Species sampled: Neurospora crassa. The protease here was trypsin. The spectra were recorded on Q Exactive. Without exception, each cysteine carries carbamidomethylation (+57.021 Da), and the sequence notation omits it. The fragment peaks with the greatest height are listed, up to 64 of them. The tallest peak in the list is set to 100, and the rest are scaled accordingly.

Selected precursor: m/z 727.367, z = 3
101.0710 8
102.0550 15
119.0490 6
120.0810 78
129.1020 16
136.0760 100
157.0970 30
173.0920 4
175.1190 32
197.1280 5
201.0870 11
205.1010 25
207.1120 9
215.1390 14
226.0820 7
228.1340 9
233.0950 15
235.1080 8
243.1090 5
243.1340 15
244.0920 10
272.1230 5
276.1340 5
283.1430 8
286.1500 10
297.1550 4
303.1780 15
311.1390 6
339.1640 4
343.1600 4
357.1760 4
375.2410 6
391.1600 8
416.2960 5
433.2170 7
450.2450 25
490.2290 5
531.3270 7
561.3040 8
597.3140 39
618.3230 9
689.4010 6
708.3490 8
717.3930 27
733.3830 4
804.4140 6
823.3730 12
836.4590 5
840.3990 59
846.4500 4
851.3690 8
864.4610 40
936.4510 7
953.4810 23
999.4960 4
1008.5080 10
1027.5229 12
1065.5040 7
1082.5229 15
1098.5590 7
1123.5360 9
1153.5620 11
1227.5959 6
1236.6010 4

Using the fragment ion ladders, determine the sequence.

The precursor sits at m/z 727.367 with charge 3+, so the neutral mass is 2179.079 Da.

With water plus a proton (19.018) as the starting point, the y ladder from the C-terminus reads:
y1 175.1190: +156.1012 = R
y2 303.1780: +128.0590 = Q
y3 450.2450: +147.0670 = F
y4 597.3140: +147.0690 = F
y6 840.3990: +243.0850 = possibly D + Q, or E + N, or G + W (order not shown)
y7 953.4810: +113.0820 = L/I
y8 1082.5229: +129.0419 = E
y9 1153.5620: +71.0391 = A
Final y -> MH+: 1026.52 = a gap of unknown composition

b series | from N-terminus | start H+ (1.007):
b ion 375.2410: +374.2337 = a gap of unknown composition
b ion 561.3040: +186.0630 = possibly W, or A + D, or E + G (order not shown)
b ion 618.3230: +57.0190 = G
b ion 717.3930: +99.0700 = V
b ion 864.4610: +147.0680 = F
b ion 1027.5229: +163.0619 = Y
b ion 1098.5590: +71.0361 = A
b ion 1227.5959: +129.0369 = E

That gives <374.2337><186.0630>GVFYAEL<243.0850>FFQR; these steps do not settle the rest. Mass does not tell L from I, so L stands for either.

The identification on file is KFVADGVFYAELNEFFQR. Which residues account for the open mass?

374.2337 = KFV (calculated 374.232)
186.0630 = AD (calculated 186.064)
243.0850 = NE (calculated 243.086)
Calculated mass 2179.074 Da; observed 2179.079 Da.

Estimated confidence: firm, 99%
Fragment annotation:
ion	m/z
imm(Q)	101.0710
imm(E)	102.0550
imm(F)	120.0810
int. GV-CO	129.1020
imm(Y)	136.0760
int. GV	157.0970
int. AE-CO	173.0920
y1+	175.1190
int. AE	201.0870
int. YA-CO	207.1120
int. EL-CO	215.1390
int. NE-H2O	226.0820
int. LN	228.1340
int. YA	235.1080
int. EL	243.1340
int. NE	244.0920
int. DGV	272.1230
int. FQ	276.1340
int. FY-CO	283.1430
y2-NH3+	286.1500
y2+	303.1780
int. FY	311.1390
int. ELN-H2O	339.1640
int. VADG	343.1600
int. ELN	357.1760
b3+	375.2410
int. NEF	391.1600
y3-NH3+	433.2170
y3+	450.2450
b5+	561.3040
y4+	597.3140
b6+	618.3230
a7+	689.4010
y5-H2O+	708.3490
b7+	717.3930
y6-NH3+	823.3730
y6+	840.3990
b8-H2O+	846.4500
b8+	864.4610
y7-NH3+	936.4510
y7+	953.4810
b9+	1027.5229
y8-NH3+	1065.5040
y8+	1082.5229
b10+	1098.5590
y9+	1153.5620
b11+	1227.5959